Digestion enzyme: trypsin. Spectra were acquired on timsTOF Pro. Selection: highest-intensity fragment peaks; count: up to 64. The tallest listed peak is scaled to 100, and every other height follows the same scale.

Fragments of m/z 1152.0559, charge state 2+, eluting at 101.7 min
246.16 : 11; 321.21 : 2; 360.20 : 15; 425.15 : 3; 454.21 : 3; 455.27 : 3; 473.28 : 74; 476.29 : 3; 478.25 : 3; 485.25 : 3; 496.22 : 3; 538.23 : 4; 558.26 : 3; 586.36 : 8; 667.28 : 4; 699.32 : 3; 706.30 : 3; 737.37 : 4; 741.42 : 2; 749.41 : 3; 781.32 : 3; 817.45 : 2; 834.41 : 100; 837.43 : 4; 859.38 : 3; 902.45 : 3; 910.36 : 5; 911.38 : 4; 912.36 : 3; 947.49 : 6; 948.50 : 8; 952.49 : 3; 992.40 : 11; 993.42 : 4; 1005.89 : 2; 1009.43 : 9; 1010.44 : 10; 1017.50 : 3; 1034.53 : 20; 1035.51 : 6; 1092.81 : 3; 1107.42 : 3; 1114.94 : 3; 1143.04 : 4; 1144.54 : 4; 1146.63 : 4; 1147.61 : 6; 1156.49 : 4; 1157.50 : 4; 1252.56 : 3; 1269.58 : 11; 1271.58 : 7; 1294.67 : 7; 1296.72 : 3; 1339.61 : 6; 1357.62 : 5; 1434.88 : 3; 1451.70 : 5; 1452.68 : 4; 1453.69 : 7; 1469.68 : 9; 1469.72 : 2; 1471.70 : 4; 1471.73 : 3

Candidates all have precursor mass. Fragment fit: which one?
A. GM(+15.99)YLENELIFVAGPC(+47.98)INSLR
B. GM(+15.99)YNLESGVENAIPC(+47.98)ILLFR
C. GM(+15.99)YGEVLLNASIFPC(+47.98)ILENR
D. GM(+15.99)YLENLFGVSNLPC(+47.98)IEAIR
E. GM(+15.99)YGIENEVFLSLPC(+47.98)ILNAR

E, which is GM(+15.99)YGIENEVFLSLPC(+47.98)ILNAR. Matched fragment ions of the b and y series: 1 for A, 0 for B, 1 for C, 0 for D and 19 for E.

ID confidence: very likely
Fragment matches: 246.16 y2, 360.20 y3, 425.15 b4, 455.27 y4-H2O, 473.28 y4, 538.23 b5, 586.36 y5, 667.28 b6, 737.37 y6, 781.32 b7, 834.41 y7, 910.36 b8, 947.49 y8, 992.40 b9-NH3, 1009.43 b9, 1010.44 b9 iso1, 1017.50 y9-NH3, 1034.53 y9, 1143.04 parent-H2O^2, 1147.61 y10, 1156.49 b10, 1157.50 b10 iso1, 1252.56 b11-NH3, 1269.58 b11, 1294.67 y11, 1339.61 b12-NH3, 1451.70 b13-H2O, 1452.68 b13-NH3, 1453.69 b13-NH3 iso1, 1469.68 b13